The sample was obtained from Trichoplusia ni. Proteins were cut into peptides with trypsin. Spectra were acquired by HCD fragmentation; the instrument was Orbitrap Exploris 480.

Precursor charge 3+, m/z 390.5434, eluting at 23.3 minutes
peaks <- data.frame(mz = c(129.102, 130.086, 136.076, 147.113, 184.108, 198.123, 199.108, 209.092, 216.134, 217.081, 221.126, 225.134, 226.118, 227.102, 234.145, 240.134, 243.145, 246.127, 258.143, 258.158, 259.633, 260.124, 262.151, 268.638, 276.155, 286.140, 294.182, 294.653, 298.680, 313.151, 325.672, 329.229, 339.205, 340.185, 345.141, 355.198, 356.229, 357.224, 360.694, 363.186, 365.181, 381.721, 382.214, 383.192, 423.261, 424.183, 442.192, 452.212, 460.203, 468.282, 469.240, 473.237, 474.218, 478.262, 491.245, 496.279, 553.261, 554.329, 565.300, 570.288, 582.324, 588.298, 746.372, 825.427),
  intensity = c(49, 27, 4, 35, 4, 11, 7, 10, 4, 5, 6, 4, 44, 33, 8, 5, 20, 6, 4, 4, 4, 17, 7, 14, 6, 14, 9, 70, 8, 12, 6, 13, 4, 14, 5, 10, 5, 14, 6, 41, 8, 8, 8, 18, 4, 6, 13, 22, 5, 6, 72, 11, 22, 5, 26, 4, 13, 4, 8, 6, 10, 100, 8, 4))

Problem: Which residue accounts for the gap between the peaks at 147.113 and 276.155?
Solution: Gap: 129.042 | Match: glutamate (E) | Residue mass: 129.043

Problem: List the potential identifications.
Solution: NKPEIPQSEK - very strong

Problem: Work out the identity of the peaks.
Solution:
147.11  y1
276.16  y2
363.19  y3
491.25  y4
246.13  y4^2
588.30  y5
294.65  y5^2
243.15  b2
469.24  b4
582.32  b5
129.10  y1-H2O
130.09  y1-NH3
258.14  y2-H2O
473.24  y4-H2O
474.22  y4-NH3
570.29  y5-H2O
286.14  y5-NH3^2
225.13  b2-H2O
226.12  b2-NH3
452.21  b4-NH3
565.30  b5-NH3
554.33  a5
199.11  internal-PE-CO
209.09  internal-PE-H2O
217.08  internal-SE
227.10  internal-PE
313.15  internal-PQS
339.21  internal-IPQ
340.19  internal-PEI
345.14  internal-QSE
355.20  internal-KPE
442.19  internal-PQSE
468.28  internal-KPEI

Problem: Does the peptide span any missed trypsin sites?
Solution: None.

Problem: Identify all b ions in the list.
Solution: b2, b4 and b5.

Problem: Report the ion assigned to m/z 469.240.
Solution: For m/z 469.240, the assignment is b4: the first 4 residues (NKPE), charge 1+.